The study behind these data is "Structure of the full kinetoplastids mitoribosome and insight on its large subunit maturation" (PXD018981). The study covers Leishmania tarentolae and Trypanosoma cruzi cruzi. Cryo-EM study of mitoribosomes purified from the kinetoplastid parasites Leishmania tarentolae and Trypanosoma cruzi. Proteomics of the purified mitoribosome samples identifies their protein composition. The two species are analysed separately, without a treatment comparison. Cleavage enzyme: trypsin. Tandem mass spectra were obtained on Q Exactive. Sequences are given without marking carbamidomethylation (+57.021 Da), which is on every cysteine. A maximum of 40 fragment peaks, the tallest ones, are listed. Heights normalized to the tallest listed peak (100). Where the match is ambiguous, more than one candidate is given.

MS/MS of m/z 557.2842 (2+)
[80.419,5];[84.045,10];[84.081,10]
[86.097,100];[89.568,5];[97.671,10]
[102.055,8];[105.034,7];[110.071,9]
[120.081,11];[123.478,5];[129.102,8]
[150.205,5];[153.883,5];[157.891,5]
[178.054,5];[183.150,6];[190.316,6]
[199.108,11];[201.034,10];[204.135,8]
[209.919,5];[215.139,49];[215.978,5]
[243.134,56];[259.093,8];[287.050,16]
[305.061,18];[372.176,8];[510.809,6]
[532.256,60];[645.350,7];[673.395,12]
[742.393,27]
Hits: {"LEEPLPCAGK": 0.99}
Chemical formula: C48H80N12O16S | Error: +0.2 ppm | Intensity explained: 68% | Cleavages seen: 5 of 9 | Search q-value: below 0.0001 | Measured neutral mass: 1112.554 Da | Order not shown by the fragments: L1-E2, P6-A8, G9-K10
Annotated peaks: y2 at 204.135, y5 at 532.256, y6 at 645.350, y7 at 742.393, b2 at 243.134, b3 at 372.176, y1-H2O at 129.102, a2 at 215.139, internal EE at 259.093, immonium E-H2O at 84.045, immonium K-NH3 at 84.081, immonium L/I at 86.097, immonium E at 102.055